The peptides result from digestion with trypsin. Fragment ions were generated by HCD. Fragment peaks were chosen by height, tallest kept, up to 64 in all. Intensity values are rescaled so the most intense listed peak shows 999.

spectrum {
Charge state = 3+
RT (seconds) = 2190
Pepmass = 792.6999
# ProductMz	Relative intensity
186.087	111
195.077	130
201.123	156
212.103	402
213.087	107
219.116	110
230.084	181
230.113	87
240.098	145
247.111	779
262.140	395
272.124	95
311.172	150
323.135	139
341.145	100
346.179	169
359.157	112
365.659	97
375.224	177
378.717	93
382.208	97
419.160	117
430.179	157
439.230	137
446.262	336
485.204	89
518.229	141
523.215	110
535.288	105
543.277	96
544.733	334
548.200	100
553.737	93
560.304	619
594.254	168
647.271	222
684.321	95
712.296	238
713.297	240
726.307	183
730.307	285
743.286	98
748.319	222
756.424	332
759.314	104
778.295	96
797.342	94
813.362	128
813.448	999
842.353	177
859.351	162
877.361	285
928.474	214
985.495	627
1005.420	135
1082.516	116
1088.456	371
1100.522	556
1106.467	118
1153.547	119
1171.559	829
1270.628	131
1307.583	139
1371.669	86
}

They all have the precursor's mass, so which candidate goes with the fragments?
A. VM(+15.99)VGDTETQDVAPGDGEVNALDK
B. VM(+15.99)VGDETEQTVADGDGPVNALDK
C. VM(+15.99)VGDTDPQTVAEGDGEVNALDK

B
Matched b and y ion counts: 8 for A, 21 for B and 7 for C.

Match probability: 99%
Annotated peaks: 262.140 is y2 +DK; 375.224 is y3 +L; 446.262 is y4 +A; 560.304 is y5 +N; 756.424 is y7 +PV; 378.717 is y7 2+; 813.448 is y8 +G; 928.474 is y9 +D; 985.495 is y10 +G; 1100.522 is y11 +D; 1171.559 is y12 +A; 1270.628 is y13 +V; 1371.669 is y14 +T; 247.111 is b2 +VM(+15.99); 346.179 is b3 +V; 518.229 is b5 +GD; 647.271 is b6 +E; 748.319 is b7 +T; 877.361 is b8 +E; 1005.420 is b9 +Q; 1106.467 is b10 +T; 543.277 is y5-NH3; 1082.516 is y11-H2O; 1153.547 is y12-H2O; 684.321 is b7-CH4SO; 730.307 is b7-H2O; 813.362 is b8-CH4SO; 859.351 is b8-H2O; 1088.456 is b10-H2O; 219.116 is a2; 186.087 is int. NA; 201.123 is int. TV; 212.103 is int. QT-H2O; 230.113 is int. QT; 272.124 is int. VGD; 311.172 is int. PVN; 341.145 is int. TEQ-H2O; 359.157 is int. TEQ; 382.208 is int. PVNA; 419.160 is int. M(+15.99)VGD